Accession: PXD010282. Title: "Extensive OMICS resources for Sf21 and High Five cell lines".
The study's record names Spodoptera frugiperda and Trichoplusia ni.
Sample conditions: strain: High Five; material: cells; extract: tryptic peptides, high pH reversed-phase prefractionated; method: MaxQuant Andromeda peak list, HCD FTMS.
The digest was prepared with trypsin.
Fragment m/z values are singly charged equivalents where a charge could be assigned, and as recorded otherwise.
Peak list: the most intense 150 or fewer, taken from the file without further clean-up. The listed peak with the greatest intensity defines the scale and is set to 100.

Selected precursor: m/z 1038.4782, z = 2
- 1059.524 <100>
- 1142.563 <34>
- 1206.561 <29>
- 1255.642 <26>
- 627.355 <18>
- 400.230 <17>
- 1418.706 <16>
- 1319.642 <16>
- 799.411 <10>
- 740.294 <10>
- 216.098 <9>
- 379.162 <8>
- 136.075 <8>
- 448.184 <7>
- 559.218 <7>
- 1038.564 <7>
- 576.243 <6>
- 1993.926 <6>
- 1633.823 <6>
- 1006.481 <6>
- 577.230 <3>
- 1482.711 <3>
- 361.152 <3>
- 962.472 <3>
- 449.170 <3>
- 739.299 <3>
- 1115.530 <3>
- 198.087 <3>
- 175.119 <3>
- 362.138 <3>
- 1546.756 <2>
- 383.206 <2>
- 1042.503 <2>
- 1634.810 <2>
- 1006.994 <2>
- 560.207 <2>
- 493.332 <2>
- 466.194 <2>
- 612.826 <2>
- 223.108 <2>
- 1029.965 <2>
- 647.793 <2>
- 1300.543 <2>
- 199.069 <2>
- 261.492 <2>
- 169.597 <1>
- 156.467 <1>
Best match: QSYSQYIM(+15.99)PYGDLNPGAR [0.99]
Elemental formula: C91H134N24O30S
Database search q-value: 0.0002
Precursor neutral mass: 2074.942 Da
Labelled peaks:
  175.119 y1+ +R
  400.230 y4+ +PGA
  627.355 y6+ +LN
  799.411 y8+ +GD
  962.472 y9+ +Y
  1059.524 y10+ +P
  1206.561 y11+ +M(+15.99)
  1319.642 y12+ +I
  1482.711 y13+ +Y
  216.098 b2+ +QS
  379.162 b3+ +Y
  466.194 b4+ +S
  383.206 y4-NH3+
  1042.503 y10-NH3+
  1142.563 y11-CH4SO+
  1255.642 y12-CH4SO+
  1418.706 y13-CH4SO+
  198.087 b2-H2O+
  199.069 b2-NH3+
  361.152 b3-H2O+
  362.138 b3-NH3+
  448.184 b4-H2O+
  449.170 b4-NH3+
  576.243 b5-H2O+
  577.230 b5-NH3+
  739.299 b6-H2O+
  740.294 b6-NH3+
  1006.481 prec-CH4SO++
  1029.965 prec-NH3++
  136.075 imm(Y)